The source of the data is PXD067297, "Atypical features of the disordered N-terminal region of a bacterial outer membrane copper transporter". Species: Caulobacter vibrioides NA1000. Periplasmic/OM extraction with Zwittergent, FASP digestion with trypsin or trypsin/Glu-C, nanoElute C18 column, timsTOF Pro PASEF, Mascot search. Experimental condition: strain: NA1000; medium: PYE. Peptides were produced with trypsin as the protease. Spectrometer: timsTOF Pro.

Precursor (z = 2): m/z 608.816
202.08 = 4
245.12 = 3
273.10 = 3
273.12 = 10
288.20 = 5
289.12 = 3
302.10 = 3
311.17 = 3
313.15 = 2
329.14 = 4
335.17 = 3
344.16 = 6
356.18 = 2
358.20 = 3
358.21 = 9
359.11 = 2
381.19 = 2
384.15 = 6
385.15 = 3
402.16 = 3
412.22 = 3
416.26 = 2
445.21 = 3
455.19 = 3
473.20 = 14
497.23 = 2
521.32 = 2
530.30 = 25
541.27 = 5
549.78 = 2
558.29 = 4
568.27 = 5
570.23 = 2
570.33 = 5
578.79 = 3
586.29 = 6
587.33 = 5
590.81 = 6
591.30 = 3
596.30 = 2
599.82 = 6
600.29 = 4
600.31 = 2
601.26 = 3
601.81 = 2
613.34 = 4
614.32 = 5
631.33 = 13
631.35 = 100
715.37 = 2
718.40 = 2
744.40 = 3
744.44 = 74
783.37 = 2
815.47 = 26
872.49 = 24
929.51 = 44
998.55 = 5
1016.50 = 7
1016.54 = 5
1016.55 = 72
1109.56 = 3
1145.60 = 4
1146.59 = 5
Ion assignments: 288.20 [y2], 416.26 [y3], 530.30 [y4], 631.35 [y5], 744.44 [y6], 815.47 [y7], 872.49 [y8], 929.51 [y9], 1016.55 [y10], 1145.60 [y11], 402.16 [b5], 473.20 [b6], 586.29 [b7], 613.34 [y5-H2O], 614.32 [y5-NH3], 998.55 [y10-H2O], 384.15 [b5-H2O], 455.19 [b6-H2O], 568.27 [b7-H2O], 445.21 [a6], 558.29 [a7], 599.82 [precursor-H2O++], 600.31 [precursor-NH3++], 202.08 [SGG internal], 344.16 [TNQ internal], 1146.59 [y11 isotope]
Top hit: AESGGAITNQLR, confident, 99%
Modified residues: none
Bonds covered: 10 of 11
Protein match: Valine--tRNA ligase (valS, Q9A8N3)
Location: 120-131
Organism: Caulobacter vibrioides
Neutral mass: 1215.617 Da
Stretches of unproven order: L11-R12